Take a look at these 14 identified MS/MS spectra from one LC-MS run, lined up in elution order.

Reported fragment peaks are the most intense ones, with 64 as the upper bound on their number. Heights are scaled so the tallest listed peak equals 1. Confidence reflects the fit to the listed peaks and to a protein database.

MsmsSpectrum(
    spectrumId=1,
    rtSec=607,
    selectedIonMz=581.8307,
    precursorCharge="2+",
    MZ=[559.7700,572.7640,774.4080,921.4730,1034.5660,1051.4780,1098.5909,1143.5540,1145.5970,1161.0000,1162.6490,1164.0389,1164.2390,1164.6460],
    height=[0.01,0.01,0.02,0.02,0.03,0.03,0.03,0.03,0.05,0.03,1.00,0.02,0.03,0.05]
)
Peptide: KLFPDKGTEK
Confidence: 0.90
Competing matches: nothing close
Fragment matches:
  774.4080 y7
  921.4730 y8
  1034.5660 y9
  1162.6490 precursor

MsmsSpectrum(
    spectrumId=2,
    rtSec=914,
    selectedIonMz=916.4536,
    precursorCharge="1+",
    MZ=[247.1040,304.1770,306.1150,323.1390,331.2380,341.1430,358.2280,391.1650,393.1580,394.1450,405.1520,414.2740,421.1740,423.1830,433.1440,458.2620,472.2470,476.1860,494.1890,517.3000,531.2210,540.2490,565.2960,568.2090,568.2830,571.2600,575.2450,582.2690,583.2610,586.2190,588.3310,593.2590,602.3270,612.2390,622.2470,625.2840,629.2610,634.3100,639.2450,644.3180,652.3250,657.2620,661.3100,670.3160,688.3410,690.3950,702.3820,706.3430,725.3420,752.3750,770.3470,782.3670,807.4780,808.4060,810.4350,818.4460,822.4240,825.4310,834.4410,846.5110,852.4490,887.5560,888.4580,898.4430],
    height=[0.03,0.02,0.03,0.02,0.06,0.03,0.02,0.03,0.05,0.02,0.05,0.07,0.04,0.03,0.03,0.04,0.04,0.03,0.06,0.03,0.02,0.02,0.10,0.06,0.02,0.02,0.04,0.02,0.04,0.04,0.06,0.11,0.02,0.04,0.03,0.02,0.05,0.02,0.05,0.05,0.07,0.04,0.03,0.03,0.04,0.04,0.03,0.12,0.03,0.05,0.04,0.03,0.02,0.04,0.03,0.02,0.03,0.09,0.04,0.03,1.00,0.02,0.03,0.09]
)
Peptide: YTSSM(ox)ALK
Confidence: 0.99
Competing matches: nothing close
Fragment matches:
  331.2380 y3
  565.2960 y5
  652.3250 y6
  586.2190 b5
  657.2620 b6
  770.3470 b7
  414.2740 y4-CH4SO
  588.3310 y6-CH4SO
  634.3100 y6-H2O
  421.1740 b4-H2O
  568.2090 b5-H2O
  593.2590 b6-CH4SO
  639.2450 b6-H2O
  706.3430 b7-CH4SO
  629.2610 a6
  852.4490 precursor-CH4SO
  898.4430 precursor-H2O

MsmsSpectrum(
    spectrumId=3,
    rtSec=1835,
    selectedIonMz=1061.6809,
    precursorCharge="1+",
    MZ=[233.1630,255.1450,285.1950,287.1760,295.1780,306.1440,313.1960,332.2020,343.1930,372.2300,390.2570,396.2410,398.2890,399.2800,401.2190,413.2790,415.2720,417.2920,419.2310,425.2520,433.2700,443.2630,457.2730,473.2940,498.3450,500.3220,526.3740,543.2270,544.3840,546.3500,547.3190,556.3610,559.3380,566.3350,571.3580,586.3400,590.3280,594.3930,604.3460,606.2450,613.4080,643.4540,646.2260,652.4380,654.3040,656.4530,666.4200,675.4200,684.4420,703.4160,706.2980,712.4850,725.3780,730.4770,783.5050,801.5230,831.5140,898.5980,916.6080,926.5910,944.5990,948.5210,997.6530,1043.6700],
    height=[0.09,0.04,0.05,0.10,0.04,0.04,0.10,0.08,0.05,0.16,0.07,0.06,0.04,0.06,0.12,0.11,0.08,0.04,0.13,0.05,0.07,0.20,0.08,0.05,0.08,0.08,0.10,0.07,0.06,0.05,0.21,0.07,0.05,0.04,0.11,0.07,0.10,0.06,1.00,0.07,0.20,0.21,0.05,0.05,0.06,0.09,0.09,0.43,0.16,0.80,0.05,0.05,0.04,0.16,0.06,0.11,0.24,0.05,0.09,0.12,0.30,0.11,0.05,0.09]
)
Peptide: FIASKGVKLV
Confidence: 0.99
Competing matches: nothing close
Fragment matches:
  643.4540 y6
  730.4770 y7
  801.5230 y8
  332.2020 b3
  419.2310 b4
  604.3460 b6
  703.4160 b7
  831.5140 b8
  944.5990 b9
  783.5050 y8-H2O
  586.3400 b6-H2O
  926.5910 b9-H2O
  233.1630 a2
  675.4200 a7
  916.6080 a9
  1043.6700 precursor-H2O
  285.1950 int KGV
  287.1760 int ASK
  372.2300 int SKGV

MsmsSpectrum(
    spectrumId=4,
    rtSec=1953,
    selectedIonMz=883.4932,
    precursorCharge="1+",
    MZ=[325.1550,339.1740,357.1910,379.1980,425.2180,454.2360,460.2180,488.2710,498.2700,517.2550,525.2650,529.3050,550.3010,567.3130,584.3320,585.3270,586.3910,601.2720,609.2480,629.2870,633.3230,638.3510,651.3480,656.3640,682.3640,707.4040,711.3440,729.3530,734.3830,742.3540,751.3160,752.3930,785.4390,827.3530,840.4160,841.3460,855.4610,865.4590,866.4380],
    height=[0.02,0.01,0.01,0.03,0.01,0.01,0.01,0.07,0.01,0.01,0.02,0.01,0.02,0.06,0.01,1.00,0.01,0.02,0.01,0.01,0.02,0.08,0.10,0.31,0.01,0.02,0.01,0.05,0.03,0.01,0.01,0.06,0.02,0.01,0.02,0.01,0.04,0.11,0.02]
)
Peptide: VQAPPGTTI
Confidence: 0.99
Competing matches: nothing close
Fragment matches:
  488.2710 y5
  585.3270 y6
  656.3640 y7
  550.3010 b6
  651.3480 b7
  752.3930 b8
  567.3130 y6-H2O
  638.3510 y7-H2O
  379.1980 b4-NH3
  734.3830 b8-H2O
  454.2360 int PPGTT

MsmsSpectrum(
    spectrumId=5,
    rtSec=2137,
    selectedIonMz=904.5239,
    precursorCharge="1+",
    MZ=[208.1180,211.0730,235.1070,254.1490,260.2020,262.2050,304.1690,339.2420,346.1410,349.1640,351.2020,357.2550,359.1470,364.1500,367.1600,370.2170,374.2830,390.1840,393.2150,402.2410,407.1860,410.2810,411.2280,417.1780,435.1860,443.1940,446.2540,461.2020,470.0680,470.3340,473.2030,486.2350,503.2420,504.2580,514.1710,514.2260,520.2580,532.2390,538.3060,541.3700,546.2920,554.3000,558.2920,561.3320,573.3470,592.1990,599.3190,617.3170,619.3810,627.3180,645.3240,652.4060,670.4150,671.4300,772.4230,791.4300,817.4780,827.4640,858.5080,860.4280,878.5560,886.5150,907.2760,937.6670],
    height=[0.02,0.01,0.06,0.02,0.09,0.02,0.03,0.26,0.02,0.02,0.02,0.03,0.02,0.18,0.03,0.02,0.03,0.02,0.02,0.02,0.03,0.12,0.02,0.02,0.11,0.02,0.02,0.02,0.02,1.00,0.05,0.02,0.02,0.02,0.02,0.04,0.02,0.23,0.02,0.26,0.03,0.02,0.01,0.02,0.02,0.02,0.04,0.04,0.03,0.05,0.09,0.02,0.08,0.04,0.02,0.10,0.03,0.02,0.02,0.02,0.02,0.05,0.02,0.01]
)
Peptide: SFEAPIKL
Confidence: 0.99
Competing matches: nothing close
Fragment matches:
  470.3340 y4
  541.3700 y5
  670.4150 y6
  817.4780 y7
  235.1070 b2
  364.1500 b3
  435.1860 b4
  532.2390 b5
  645.3240 b6
  652.4060 y6-H2O
  417.1780 b4-H2O
  514.2260 b5-H2O
  627.3180 b6-H2O
  407.1860 a4
  339.2420 int PIK
  410.2810 int APIK
  411.2280 int EAPI
  671.4300 y6 iso1

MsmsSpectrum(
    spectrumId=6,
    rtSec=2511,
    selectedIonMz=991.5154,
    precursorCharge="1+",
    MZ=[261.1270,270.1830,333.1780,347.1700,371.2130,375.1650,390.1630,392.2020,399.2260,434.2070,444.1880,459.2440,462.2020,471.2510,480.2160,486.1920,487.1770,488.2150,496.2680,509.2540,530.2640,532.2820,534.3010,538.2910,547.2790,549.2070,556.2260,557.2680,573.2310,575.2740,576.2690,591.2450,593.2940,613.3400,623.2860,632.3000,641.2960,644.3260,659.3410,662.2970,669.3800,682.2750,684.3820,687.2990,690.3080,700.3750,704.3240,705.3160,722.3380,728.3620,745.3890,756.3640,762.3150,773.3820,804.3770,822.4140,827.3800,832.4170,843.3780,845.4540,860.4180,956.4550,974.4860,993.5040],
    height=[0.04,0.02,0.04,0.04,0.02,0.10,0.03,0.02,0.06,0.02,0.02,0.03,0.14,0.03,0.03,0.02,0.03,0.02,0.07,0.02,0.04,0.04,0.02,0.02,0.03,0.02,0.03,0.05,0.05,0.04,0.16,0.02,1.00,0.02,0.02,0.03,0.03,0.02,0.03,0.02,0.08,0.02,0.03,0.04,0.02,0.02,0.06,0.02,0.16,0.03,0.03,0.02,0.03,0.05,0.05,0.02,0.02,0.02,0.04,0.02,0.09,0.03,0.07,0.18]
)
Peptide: AVVEPYNSI
Confidence: 0.99
Competing matches: nothing close
Fragment matches:
  333.1780 y3
  593.2940 y5
  722.3380 y6
  270.1830 b3
  399.2260 b4
  659.3410 b6
  773.3820 b7
  860.4180 b8
  576.2690 y5-NH3
  704.3240 y6-H2O
  705.3160 y6-NH3
  804.3770 y7-NH3
  756.3640 b7-NH3
  745.3890 a7
  832.4170 a8
  974.4860 precursor-NH3
  261.1270 int PY
  375.1650 int PYN
  390.1630 int EPY
  462.2020 int PYNS

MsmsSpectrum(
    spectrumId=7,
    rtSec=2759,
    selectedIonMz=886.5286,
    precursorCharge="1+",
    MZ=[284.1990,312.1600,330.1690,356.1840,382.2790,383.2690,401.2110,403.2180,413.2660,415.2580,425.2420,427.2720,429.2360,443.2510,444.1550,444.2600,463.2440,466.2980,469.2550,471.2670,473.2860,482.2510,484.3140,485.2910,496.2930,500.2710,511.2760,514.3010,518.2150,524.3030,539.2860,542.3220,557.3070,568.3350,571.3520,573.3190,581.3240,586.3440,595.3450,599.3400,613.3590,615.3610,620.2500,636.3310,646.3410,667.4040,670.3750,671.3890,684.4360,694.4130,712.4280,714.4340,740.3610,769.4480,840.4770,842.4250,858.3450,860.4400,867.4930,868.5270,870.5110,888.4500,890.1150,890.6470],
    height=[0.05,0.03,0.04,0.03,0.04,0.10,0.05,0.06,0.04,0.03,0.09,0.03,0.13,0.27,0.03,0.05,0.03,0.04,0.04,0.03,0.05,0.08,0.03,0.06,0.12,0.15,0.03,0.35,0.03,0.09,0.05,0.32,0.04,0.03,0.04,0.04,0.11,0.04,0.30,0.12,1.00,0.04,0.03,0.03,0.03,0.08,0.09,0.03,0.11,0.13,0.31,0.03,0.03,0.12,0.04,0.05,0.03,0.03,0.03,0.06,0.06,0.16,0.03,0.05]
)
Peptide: IVTEVAVGV
Confidence: 0.99
Competing matches: nothing close
Fragment matches:
  443.2510 b4
  542.3220 b5
  613.3590 b6
  712.4280 b7
  769.4480 b8
  425.2420 b4-H2O
  595.3450 b6-H2O
  694.4130 b7-H2O
  415.2580 a4
  684.4360 a7
  868.5270 precursor-H2O
  312.1600 int VTE-H2O
  330.1690 int VTE
  401.2110 int TEVA
  429.2360 int VTEV
  444.2600 b4 iso1

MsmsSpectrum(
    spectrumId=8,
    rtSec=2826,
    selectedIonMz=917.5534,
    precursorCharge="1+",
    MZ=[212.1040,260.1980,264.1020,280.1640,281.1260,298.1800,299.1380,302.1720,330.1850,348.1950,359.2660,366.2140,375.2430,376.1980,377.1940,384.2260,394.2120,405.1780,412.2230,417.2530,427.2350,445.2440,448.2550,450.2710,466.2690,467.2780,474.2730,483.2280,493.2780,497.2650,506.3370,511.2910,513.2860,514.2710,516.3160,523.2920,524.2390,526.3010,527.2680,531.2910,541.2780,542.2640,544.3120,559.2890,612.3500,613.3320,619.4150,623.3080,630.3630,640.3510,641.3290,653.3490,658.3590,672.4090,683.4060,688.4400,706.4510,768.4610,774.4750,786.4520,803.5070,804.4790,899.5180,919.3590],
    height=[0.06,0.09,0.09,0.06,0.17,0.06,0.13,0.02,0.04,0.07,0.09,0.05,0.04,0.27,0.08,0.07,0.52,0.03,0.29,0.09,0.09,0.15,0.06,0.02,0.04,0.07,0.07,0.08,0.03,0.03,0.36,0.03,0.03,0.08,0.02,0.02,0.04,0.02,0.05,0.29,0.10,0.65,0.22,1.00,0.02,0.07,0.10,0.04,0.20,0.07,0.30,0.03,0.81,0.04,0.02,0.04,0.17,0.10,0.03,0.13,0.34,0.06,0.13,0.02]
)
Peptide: NPSLFVKI
Confidence: 0.99
Competing matches: nothing close
Fragment matches:
  260.1980 y2
  359.2660 y3
  506.3370 y4
  619.4150 y5
  706.4510 y6
  803.5070 y7
  212.1040 b2
  299.1380 b3
  412.2230 b4
  559.2890 b5
  658.3590 b6
  786.4520 b7
  688.4400 y6-H2O
  394.2120 b4-H2O
  541.2780 b5-H2O
  542.2640 b5-NH3
  640.3510 b6-H2O
  641.3290 b6-NH3
  384.2260 a4
  531.2910 a5
  630.3630 a6
  280.1640 int PSL-H2O
  298.1800 int PSL
  330.1850 int SLF-H2O
  348.1950 int SLF
  375.2430 int FVK
  445.2440 int PSLF
  544.3120 int PSLFV
  672.4090 int PSLFVK

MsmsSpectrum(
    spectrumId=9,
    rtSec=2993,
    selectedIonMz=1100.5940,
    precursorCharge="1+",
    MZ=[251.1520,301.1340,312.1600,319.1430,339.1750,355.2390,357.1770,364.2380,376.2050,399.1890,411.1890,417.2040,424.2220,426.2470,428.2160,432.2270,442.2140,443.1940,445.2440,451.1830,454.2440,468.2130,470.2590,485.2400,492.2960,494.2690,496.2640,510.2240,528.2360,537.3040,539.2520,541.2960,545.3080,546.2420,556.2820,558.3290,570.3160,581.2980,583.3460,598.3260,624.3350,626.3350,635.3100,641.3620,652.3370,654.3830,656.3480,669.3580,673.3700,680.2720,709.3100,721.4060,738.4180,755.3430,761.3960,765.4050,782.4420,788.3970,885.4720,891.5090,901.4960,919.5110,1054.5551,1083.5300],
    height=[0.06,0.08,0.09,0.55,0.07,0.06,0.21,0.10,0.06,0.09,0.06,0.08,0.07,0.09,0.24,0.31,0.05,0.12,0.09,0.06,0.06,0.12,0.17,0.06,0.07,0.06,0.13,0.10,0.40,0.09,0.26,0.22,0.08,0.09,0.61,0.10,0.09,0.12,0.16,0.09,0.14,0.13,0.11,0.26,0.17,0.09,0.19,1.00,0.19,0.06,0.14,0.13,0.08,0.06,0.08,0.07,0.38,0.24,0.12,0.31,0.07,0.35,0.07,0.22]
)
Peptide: AQLDQLLHY
Confidence: 0.99
Competing matches: nothing close
Fragment matches:
  319.1430 y2
  432.2270 y3
  545.3080 y4
  673.3700 y5
  788.3970 y6
  901.4960 y7
  428.2160 b4
  556.2820 b5
  669.3580 b6
  782.4420 b7
  919.5110 b8
  301.1340 y2-H2O
  656.3480 y5-NH3
  411.1890 b4-NH3
  539.2520 b5-NH3
  652.3370 b6-NH3
  765.4050 b7-NH3
  641.3620 a6
  891.5090 a8
  251.1520 int LH
  355.2390 int QLL
  357.1770 int QLD
  364.2380 int LLH
  470.2590 int LDQL
  485.2400 int QLDQ
  492.2960 int QLLH

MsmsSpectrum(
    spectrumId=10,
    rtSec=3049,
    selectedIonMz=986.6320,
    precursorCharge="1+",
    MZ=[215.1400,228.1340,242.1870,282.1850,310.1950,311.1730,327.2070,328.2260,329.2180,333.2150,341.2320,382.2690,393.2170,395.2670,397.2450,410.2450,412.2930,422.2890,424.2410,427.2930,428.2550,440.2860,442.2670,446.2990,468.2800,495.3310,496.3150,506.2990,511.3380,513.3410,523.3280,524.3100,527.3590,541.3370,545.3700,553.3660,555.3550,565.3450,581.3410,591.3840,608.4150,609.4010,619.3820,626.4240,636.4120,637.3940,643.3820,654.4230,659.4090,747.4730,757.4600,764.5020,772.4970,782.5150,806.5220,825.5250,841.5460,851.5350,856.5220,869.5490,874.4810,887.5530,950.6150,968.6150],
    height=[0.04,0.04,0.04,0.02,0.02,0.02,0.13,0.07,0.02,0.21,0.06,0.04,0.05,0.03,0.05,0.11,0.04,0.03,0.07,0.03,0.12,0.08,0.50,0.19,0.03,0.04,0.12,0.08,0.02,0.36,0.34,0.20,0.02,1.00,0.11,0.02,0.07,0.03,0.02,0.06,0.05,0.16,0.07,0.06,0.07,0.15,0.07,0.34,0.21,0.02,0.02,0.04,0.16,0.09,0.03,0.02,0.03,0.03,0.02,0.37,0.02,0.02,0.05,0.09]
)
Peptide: TLLNVIKSV
Confidence: 0.99
Competing matches: nothing close
Fragment matches:
  333.2150 y3
  446.2990 y4
  545.3700 y5
  659.4090 y6
  772.4970 y7
  215.1400 b2
  328.2260 b3
  442.2670 b4
  541.3370 b5
  654.4230 b6
  782.5150 b7
  869.5490 b8
  527.3590 y5-H2O
  523.3280 b5-H2O
  524.3100 b5-NH3
  636.4120 b6-H2O
  637.3940 b6-NH3
  764.5020 b7-H2O
  851.5350 b8-H2O
  513.3410 a5
  626.4240 a6
  841.5460 a8
  968.6150 precursor-H2O
  228.1340 int LN
  242.1870 int IK
  327.2070 int LNV
  329.2180 int IKS
  440.2860 int LLNV

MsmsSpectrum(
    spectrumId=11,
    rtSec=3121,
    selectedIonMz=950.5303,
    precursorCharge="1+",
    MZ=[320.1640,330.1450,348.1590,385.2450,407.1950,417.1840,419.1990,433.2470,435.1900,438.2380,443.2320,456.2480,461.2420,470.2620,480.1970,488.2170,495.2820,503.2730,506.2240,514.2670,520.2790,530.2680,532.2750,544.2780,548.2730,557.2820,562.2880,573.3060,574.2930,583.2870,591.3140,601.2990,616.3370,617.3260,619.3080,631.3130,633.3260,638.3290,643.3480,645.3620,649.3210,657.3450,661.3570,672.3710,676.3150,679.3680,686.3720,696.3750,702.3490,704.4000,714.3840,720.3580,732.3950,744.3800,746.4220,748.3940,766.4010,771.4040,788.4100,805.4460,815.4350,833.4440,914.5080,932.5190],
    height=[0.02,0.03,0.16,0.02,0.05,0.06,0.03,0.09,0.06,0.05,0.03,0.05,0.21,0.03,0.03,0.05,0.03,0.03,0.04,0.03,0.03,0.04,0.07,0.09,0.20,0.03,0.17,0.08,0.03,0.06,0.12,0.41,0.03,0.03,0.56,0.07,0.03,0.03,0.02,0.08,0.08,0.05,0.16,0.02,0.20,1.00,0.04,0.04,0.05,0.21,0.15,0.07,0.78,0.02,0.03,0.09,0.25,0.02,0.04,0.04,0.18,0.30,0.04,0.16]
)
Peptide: ALSPSYLTV
Confidence: 0.99
Competing matches: nothing close
Fragment matches:
  495.2820 y4
  679.3680 y6
  766.4010 y7
  456.2480 b5
  619.3080 b6
  732.3950 b7
  833.4440 b8
  661.3570 y6-H2O
  748.3940 y7-H2O
  438.2380 b5-H2O
  601.2990 b6-H2O
  714.3840 b7-H2O
  815.4350 b8-H2O
  591.3140 a6
  704.4000 a7
  805.4460 a8
  932.5190 precursor-H2O
  330.1450 int PSY-H2O
  348.1590 int PSY
  435.1900 int SPSY
  461.2420 int PSYL
  562.2880 int PSYLT

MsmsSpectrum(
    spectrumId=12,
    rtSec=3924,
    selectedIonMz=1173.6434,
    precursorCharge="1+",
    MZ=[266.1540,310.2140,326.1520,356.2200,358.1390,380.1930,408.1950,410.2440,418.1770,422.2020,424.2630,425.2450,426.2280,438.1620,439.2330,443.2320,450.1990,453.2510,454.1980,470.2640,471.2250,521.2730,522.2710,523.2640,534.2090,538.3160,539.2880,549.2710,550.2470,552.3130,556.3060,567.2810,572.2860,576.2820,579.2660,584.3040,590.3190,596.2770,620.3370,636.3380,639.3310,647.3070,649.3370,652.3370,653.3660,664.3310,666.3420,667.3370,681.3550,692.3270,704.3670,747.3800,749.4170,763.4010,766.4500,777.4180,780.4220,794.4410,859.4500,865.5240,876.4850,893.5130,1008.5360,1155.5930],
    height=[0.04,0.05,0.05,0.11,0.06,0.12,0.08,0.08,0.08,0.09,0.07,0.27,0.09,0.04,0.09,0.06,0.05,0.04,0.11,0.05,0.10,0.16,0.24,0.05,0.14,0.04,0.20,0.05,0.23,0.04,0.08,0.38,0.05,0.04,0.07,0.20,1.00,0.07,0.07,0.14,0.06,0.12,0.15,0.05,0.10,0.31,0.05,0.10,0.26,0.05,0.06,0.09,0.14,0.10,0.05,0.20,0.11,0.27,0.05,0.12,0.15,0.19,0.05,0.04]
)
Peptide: ILENNPLVDF
Confidence: 0.90
Competing matches: nothing close
Fragment matches:
  590.3190 y5
  704.3670 y6
  356.2200 b3
  470.2640 b4
  584.3040 b5
  681.3550 b6
  794.4410 b7
  893.5130 b8
  1008.5360 b9
  567.2810 b5-NH3
  664.3310 b6-NH3
  777.4180 b7-NH3
  876.4850 b8-NH3
  556.3060 a5
  653.3660 a6
  766.4500 a7
  865.5240 a8
  1155.5930 precursor-H2O
  310.2140 int PLV
  326.1520 int NNP
  358.1390 int ENN
  424.2630 int NPLV
  425.2450 int PLVD
  439.2330 int NNPL
  471.2250 int LENN

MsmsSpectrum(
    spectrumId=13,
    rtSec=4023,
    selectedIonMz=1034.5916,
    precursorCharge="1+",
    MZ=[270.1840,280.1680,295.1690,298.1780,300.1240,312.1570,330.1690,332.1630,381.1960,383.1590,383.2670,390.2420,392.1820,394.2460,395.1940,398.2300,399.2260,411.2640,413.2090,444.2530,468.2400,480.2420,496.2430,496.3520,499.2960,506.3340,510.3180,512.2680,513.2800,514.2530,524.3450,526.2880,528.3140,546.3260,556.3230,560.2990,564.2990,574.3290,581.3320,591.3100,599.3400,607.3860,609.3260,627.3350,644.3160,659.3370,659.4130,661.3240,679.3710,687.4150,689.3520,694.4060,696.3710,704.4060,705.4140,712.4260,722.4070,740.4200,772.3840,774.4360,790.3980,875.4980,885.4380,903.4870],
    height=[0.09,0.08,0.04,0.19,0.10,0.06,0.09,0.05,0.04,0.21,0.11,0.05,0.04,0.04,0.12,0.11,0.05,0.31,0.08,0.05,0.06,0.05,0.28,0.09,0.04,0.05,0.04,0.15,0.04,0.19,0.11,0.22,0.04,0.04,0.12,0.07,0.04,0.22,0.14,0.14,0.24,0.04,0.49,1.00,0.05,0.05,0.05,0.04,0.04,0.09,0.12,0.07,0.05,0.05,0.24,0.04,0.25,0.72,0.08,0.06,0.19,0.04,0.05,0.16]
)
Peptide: LTDPSLLYL
Confidence: 0.99
Competing matches: nothing close
Fragment matches:
  295.1690 y2
  705.4140 y6
  330.1690 b3
  514.2530 b5
  627.3350 b6
  740.4200 b7
  903.4870 b8
  390.2420 y3-H2O
  687.4150 y6-H2O
  496.2430 b5-H2O
  609.3260 b6-H2O
  722.4070 b7-H2O
  599.3400 a6
  712.4260 a7
  875.4980 a8
  280.1680 int PSL-H2O
  298.1780 int PSL
  300.1240 int DPS
  411.2640 int PSLL
  413.2090 int DPSL
  574.3290 int PSLLY

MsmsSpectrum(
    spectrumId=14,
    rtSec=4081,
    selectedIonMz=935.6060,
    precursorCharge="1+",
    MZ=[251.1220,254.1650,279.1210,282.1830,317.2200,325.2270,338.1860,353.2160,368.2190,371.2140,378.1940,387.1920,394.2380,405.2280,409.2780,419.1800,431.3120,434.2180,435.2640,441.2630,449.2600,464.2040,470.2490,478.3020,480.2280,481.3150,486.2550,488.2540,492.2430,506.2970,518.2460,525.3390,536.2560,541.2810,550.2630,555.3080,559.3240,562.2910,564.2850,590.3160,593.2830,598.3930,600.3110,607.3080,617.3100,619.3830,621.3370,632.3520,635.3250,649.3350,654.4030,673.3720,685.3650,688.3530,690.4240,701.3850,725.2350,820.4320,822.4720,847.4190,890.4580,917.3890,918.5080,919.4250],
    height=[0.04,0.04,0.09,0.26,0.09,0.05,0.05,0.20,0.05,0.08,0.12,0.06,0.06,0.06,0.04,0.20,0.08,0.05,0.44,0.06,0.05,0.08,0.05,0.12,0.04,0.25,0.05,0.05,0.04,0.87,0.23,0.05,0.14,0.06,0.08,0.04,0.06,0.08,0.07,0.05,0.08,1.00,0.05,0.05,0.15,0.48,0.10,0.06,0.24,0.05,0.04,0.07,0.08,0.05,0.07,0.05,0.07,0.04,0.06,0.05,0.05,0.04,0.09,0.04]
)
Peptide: (pyro)-QLIPALAKV
Confidence: 0.98
Competing matches: nothing close
Fragment matches:
  317.2200 y3
  598.3930 y6
  435.2640 b4
  506.2970 b5
  619.3830 b6
  690.4240 b7
  478.3020 a5
  282.1830 int IPA
  353.2160 int PALA
  481.3150 int PALAK

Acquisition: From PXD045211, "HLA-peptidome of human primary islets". Derived from Homo sapiens. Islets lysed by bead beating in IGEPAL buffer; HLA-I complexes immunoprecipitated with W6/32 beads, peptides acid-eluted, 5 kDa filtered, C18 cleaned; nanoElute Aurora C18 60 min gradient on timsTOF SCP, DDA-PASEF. Sample details: material: pancreatic islets; clinical group: non-diabetic donor; treatment: none (untreated); extract: HLA class I-bound peptides (W6/32 immunoprecipitation). Prep note: protease digestion skipped. MS used: timsTOF SCP.